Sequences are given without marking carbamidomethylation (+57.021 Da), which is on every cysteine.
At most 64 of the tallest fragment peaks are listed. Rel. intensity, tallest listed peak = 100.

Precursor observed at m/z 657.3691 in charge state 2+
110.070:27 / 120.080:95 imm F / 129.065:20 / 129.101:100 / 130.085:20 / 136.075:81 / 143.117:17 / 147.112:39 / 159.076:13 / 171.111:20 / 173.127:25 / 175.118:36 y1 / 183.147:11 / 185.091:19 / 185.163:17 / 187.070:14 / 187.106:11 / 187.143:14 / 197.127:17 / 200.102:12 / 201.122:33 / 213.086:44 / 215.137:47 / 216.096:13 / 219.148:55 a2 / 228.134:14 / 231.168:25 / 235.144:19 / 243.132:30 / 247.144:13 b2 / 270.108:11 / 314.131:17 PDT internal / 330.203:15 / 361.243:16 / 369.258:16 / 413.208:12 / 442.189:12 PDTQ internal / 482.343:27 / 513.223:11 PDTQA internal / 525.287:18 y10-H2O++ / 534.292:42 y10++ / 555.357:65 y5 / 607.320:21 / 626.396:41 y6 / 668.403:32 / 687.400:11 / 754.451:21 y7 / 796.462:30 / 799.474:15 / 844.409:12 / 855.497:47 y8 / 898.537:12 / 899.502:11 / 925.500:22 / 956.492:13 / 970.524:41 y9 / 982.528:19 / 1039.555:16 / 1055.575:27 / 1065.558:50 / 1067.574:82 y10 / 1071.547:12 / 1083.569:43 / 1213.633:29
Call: FVPDTQAPLGIR, fairly high
Modifications: none; Theoretical neutral mass: 1312.7139 Da; Mass error: +7.4 ppm; Intensity explained: 34%; Cleavages seen: 7 of 11; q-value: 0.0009; Neutral mass: 1312.724 Da

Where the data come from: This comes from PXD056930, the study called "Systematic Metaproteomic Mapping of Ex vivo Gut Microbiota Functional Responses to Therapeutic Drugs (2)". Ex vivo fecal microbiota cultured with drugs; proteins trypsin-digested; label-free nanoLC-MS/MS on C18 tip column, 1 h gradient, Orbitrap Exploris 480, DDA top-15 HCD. Experimental condition: organism: human gut metagenome; material: feces (ex vivo cultured gut microbiota). Protease: trypsin. The instrument in this experiment was Orbitrap Exploris 480; ions were fragmented by HCD.